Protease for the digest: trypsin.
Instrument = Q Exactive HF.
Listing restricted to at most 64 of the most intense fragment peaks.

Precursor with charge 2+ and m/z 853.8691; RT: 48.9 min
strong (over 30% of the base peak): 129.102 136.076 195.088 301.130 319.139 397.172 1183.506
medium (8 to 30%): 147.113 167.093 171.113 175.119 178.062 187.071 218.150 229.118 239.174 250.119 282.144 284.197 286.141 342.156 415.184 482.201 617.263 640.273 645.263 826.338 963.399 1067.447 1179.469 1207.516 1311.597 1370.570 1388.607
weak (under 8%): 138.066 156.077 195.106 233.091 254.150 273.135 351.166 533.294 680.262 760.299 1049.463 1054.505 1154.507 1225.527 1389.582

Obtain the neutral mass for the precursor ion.
Subtract 1.00728 from the m/z and multiply the result by 2: 1705.724 Da.

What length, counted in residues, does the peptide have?
It contains 15 residues.

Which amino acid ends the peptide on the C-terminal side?
Residue: tyrosine (Y).

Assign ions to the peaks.
319.14  y2
482.20  y3
640.27  y5
826.34  y7
963.40  y8
1179.47  y10
187.07  b2
415.18  b4
1067.45  b10
1154.51  b11
1225.53  b12
1388.61  b13
301.13  y2-H2O
1389.58  y12-H2O
282.14  b3-H2O
397.17  b4-H2O
1049.46  b10-H2O
1207.52  b12-H2O
1370.57  b13-H2O
286.14  internal-GLD
136.08  immonium Y

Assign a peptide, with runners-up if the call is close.
EGLDITDHGESAYHY (very high, 99%)

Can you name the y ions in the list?
y2, y3, y5, y7, y8 and y10.

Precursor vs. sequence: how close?
Using the theoretical m/z of 853.8683, one obtains an error of +1.0 ppm.